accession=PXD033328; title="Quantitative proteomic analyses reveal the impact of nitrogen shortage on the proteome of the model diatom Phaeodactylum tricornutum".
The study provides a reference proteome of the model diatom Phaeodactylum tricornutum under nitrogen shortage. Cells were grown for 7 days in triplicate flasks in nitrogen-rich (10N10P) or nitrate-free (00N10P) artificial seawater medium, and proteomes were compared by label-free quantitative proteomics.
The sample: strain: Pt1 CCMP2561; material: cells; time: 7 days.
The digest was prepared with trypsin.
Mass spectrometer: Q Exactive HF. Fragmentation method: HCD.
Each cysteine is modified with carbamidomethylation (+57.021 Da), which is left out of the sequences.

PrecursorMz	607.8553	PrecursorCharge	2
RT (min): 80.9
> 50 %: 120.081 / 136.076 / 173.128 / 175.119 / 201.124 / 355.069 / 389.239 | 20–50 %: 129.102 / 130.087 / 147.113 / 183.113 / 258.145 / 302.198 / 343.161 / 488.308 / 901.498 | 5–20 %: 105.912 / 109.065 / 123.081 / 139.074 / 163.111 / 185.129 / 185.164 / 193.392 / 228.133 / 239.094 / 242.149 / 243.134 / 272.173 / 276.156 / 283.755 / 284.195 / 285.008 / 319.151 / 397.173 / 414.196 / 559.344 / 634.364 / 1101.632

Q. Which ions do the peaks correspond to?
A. 147.11: y_1; 276.16: y_2; 389.24: y_3; 488.31: y_4; 559.34: y_5; 901.50: y_8; 201.12: b_2; 129.10: y_1-H2O; 130.09: y_1-NH3; 258.15: y_2-H2O; 183.11: b_2-H2O; 173.13: a_2; 185.13: int. LA; 228.13: int. NL; 243.13: int. LE; 284.20: int. LAV; 343.16: int. LDN; 414.20: int. DNLA

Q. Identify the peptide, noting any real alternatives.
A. LSLDNLAVLEK (firm)

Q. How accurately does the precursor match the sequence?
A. The theoretical value, m/z 607.8532, yields a relative error of +3.5 ppm.

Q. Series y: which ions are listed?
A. y1, y2, y3, y4, y5 and y8.

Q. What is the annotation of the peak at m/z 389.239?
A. The identity of the m/z 389.239 peak is y_3: the last 3 residues (LEK), charge 1+.

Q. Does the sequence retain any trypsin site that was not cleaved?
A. None were missed.